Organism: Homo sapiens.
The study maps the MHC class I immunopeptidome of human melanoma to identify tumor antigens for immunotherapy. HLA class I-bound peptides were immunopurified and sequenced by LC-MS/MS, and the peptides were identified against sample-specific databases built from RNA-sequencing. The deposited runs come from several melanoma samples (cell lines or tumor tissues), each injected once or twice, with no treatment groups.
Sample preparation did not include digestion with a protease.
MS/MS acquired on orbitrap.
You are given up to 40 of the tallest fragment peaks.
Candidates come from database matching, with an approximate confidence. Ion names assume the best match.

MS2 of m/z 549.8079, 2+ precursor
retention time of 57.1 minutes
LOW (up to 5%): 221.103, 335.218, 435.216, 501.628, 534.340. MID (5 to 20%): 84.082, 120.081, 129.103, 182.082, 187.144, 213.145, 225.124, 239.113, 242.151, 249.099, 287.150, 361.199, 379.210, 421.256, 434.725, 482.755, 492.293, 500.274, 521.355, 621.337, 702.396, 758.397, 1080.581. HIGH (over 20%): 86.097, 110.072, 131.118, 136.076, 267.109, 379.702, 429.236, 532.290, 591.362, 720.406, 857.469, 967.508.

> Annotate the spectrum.
421.26	y3 +FRV
534.34	y4 +I
591.36	y5 +G
720.41	y6 +E
857.47	y7 +H
429.24	y7++
242.15	b2 +LQ
379.21	b3 +H
702.40	y6-H2O
967.51	y8-H2O
225.12	b2-NH3
361.20	b3-H2O
482.76	b8-NH3++
239.11	int HE-CO
249.10	int HE-H2O
267.11	int HE
86.10	imm(L/I)
110.07	imm(H)
120.08	imm(F)

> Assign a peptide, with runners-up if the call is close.
1. LQHEGIFRV	0.99